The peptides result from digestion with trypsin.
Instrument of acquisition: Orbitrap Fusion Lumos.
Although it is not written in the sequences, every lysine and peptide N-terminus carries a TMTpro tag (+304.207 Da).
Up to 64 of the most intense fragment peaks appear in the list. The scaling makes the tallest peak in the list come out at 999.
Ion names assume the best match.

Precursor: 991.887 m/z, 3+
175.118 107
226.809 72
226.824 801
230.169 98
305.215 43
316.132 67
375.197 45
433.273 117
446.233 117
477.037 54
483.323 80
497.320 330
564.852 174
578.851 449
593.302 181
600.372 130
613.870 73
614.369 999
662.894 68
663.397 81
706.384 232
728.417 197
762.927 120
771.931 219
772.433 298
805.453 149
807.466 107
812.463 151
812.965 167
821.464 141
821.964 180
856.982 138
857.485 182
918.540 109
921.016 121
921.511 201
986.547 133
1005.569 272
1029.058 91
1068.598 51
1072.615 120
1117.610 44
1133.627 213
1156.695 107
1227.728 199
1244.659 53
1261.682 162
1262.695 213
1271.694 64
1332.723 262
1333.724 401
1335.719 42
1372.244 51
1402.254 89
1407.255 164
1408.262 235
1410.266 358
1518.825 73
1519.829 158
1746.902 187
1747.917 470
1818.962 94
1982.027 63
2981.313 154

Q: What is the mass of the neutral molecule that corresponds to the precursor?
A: Take the m/z, subtract 1.00728, multiply what remains by 3, and you get 2972.639 Da.

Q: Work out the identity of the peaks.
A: 175.118 -> y1; 375.197 -> y3; 446.233 -> y4; 593.302 -> y5; 706.384 -> y6; 805.453 -> y7; 918.540 -> y8; 1005.569 -> y9; 1133.627 -> y10; 1261.682 -> y11; 1332.723 -> y12; 1518.825 -> y14; 1746.902 -> y16; 433.273 -> b1; 497.320 -> b3++; 1156.695 -> b4; 578.851 -> b4++; 1227.728 -> b5; 614.369 -> b5++; 662.894 -> b6++; 728.417 -> b7++; 771.931 -> b8++; 821.464 -> b9++; 856.982 -> b10++; 921.016 -> b11++; 1244.659 -> y11-NH3; 762.927 -> b8-H2O++; 812.463 -> b9-H2O++; 316.132 -> internal-PMS; 305.215 -> intact tag; 663.397 -> b6++ isotope; 772.433 -> b8++ isotope; 812.965 -> b9-H2O++ isotope; 821.964 -> b9++ isotope; 857.485 -> b10++ isotope; 921.511 -> b11++ isotope; 1262.695 -> y11 isotope; 1333.724 -> y12 isotope

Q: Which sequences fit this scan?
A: QKQYAPMSVAQQSLVLFAAER
P(correct): 99%
Could also be: none found

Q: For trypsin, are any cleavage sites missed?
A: Yes: after K2 (1 in all).